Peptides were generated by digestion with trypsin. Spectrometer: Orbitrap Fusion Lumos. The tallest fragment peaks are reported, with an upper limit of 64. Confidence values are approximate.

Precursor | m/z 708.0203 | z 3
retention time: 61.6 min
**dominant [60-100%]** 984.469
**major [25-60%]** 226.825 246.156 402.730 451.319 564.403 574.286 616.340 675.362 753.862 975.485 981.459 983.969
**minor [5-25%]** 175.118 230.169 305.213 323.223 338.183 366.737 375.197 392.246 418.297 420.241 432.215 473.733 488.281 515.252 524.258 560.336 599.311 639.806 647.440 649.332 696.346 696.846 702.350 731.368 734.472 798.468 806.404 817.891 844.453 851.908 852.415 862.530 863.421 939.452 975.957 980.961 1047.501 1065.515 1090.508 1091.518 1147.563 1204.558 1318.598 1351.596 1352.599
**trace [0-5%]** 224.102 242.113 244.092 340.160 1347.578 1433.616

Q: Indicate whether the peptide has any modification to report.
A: Yes. Mods: a TMTpro tag on the N-terminus.

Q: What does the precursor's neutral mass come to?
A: Evaluating 3 × (m/z − 1.00728) gives 2121.039 Da.

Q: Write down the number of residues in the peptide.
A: 15 residues in total.

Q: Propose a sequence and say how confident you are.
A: [+304.2071]-DRLDNNDMIDQLEAR [0.99]

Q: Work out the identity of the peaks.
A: y(1) at 175.118, internal DQ at 244.092, y(2) at 246.156, cleaved tag at 305.213, y(3) at 375.197, a(1) at 392.246, b(4)++ at 402.730, b(1) at 420.241, y(4) at 488.281, b(7)++ at 574.286, y(5)-NH3 at 599.311, y(5) at 616.340, b(8)++ at 639.806, b(9)++ at 696.346, b(9)++ iso1 at 696.846, parent-NH3+++ at 702.350, y(6) at 731.368, b(10)++ at 753.862, b(11)++ at 817.891, y(7) at 844.453, y(14)++ at 851.908, y(14)++ iso1 at 852.415, y(8) at 975.485, y(9) at 1090.508, y(9) iso1 at 1091.518, b(7) at 1147.563, y(10) at 1204.558, y(11) at 1318.598, y(12) at 1433.616
Probable second peptide in the scan: [+304.2071]-SPADMGTTMQSM[+15.9949]LK[+304.2071]/3 at m/z 708.03, with y(1) at 451.319, b(3) at 560.336, y(2) at 564.403, b(4) at 675.362, y(4) at 798.468, b(5) at 806.404, b(6) at 863.421, b(8) at 1065.515